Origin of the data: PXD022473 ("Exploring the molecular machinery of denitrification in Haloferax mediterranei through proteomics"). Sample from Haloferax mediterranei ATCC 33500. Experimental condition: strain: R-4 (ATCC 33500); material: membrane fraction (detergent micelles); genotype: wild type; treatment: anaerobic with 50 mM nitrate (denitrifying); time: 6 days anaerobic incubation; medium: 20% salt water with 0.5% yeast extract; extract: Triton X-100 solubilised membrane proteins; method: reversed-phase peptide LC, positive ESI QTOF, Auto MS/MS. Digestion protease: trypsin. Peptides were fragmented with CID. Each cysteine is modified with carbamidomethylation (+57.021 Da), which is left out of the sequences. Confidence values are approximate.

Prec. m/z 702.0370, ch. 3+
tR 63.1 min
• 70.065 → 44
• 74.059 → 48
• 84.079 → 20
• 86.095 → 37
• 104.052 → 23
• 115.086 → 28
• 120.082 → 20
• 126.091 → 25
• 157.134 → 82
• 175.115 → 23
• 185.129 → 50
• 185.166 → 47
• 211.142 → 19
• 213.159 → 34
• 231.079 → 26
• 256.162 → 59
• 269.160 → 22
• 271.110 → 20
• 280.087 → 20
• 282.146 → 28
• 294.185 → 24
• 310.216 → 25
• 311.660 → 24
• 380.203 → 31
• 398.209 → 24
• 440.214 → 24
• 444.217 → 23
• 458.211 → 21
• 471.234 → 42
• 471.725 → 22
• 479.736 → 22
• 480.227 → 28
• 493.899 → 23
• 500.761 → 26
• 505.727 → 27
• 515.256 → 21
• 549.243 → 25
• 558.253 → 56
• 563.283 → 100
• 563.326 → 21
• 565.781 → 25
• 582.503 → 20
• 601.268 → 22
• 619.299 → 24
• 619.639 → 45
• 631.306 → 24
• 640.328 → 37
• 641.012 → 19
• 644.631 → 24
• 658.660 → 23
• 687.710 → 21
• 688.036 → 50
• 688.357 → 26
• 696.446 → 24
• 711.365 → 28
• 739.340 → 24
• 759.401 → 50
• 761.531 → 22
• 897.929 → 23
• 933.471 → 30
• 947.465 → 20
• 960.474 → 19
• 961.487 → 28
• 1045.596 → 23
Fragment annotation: 74.059 (y1^2) | 294.185 (y2) | 563.283 (y5) | 282.146 (y5^2) | 759.401 (y7) | 380.203 (y7^2) | 933.471 (y9) | 897.929 (y18^2) | 631.306 (y19^3) | 213.159 (b2) | 310.216 (b3) | 185.166 (a2) | 440.214 (PPGST internal) | 70.065 (P immonium) | 86.095 (L/I immonium) | 104.052 (M immonium) | 120.082 (F immonium)
Sequences that fit:
* LVPPGSTTVATM(ox)SSPVPGDFK (high, 90%)
Formula: C93H150N22O31S | Share of listed intensity explained: 32% | Source protein: Copper-containing nitrite reductase (aniA, I3R6L2) | Position in protein: 305-325 | Order taken from the database: L1-V2, P4-M12, P15-V16, P17-D19